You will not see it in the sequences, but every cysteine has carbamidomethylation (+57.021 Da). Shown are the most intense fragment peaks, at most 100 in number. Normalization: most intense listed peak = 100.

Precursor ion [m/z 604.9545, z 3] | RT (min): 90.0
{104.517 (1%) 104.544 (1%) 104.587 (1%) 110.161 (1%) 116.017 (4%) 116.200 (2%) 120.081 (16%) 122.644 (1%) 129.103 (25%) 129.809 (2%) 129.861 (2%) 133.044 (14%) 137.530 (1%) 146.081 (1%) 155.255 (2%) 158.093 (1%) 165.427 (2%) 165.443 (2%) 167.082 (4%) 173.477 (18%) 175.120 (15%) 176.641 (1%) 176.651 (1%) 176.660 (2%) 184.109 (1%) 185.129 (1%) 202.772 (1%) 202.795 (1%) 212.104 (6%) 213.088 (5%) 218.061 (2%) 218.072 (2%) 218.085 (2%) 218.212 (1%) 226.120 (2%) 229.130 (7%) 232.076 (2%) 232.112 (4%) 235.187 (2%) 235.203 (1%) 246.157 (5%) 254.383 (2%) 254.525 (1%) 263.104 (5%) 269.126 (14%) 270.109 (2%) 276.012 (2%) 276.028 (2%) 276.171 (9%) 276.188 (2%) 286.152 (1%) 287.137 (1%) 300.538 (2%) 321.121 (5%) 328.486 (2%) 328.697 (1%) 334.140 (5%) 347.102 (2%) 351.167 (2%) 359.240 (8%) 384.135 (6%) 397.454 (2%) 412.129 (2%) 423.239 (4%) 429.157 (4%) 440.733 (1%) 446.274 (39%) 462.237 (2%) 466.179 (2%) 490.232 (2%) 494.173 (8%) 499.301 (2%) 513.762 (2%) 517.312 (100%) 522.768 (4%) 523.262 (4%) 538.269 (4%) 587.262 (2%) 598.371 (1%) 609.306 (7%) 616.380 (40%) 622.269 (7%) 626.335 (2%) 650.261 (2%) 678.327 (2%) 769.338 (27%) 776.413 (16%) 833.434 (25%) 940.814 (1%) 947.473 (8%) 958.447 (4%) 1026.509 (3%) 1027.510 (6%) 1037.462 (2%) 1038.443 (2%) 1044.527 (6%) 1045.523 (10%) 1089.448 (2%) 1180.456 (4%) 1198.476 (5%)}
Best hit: FKFDACPNGCVASIAR
Confidence in the match: 0.98
Other contenders: -
Mods: only the fixed ones
Calculated monoisotopic mass: 1811.8447 Da
Mass error: -1.7 ppm
Explained intensity: 70%
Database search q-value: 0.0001
Protein match: Sulfite reductase, dissimilatory-type subunit alpha (dsvA, P45574)
Location: 216-231
Species: Nitratidesulfovibrio vulgaris
Precursor neutral mass: 1811.842 Da
Order not fixed by the main ion series: F1-K2
Interpreted peaks:
* 120.081 = immonium F
* 133.044 = immonium C(cam)
* 158.093 = y1-NH3+
* 175.120 = y1+
* 184.109 = internal PN-CO
* 185.129 = internal IA
* 212.104 = internal PN
* 218.061 = internal GC
* 229.130 = y2-NH3+
* 232.076 = internal AC
* 246.157 = y2+
* 263.104 = internal FD
* 269.126 = internal PNG
* 276.171 = b2+
* 334.140 = internal FDA
* 347.102 = internal DAC
* 359.240 = y3+
* 423.239 = b3+
* 429.157 = internal CPNG
* 446.274 = y4+
* 462.237 = internal KFDA
* 494.173 = internal FDAC
* 499.301 = y5-H2O+
* 513.762 = y10-H2O++
* 517.312 = y5+
* 522.768 = y10++
* 538.269 = b4+
* 598.371 = y6-H2O+
* 609.306 = b5+
* 616.380 = y6+
* 769.338 = b6+
* 776.413 = y7+
* 833.434 = y8+
* 947.473 = y9+
* 1027.510 = y10-NH3+
* 1037.462 = b9+
* 1044.527 = y10+
* 1180.456 = b10-NH3+

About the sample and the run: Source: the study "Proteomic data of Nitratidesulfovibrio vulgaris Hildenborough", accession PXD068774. The origin of the sample is Nitratidesulfovibrio vulgaris str. Hildenborough. Sample conditions: strain: Hildenborough DSM 644; material: whole cell pellet; treatment: no sulfamethoxazole; dose: 0 µM; medium: hydrogen, acetate, sulfate; time: day 31, late stationary phase; extract: tryptic digest of crude extract. Peptides were generated by digestion with trypsin. Instrument: Orbitrap Fusion, HCD.